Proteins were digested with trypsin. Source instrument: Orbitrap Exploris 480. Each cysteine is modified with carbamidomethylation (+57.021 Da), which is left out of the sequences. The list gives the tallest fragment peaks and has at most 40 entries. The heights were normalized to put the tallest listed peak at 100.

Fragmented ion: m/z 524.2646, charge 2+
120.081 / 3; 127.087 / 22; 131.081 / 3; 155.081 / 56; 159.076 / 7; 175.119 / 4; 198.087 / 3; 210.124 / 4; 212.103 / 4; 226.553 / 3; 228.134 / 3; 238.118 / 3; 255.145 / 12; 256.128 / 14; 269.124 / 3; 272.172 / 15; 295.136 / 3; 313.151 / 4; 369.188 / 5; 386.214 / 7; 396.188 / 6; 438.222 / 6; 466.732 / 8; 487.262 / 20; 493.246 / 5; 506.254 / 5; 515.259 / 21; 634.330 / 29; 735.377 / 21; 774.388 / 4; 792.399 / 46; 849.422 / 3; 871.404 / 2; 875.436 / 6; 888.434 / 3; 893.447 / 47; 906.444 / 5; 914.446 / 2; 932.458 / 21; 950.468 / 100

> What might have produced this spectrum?
PGTGTFTNPR
Certainty: confident, 99%

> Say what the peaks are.
175.119  y1+
272.172  y2+
386.214  y3+
487.262  y4+
634.330  y5+
735.377  y6+
792.399  y7+
893.447  y8+
950.468  y9+
155.081  b2+
256.128  b3+
313.151  b4+
255.145  y2-NH3+
369.188  y3-NH3+
774.388  y7-H2O+
875.436  y8-H2O+
438.222  y8-H2O++
932.458  y9-H2O+
466.732  y9-H2O++
238.118  b3-H2O+
295.136  b4-H2O+
396.188  b5-H2O+
127.087  a2+
228.134  a3+
515.259  parent-H2O++
131.081  internal GT-CO
159.076  internal GT
212.103  internal NP
120.081  immonium F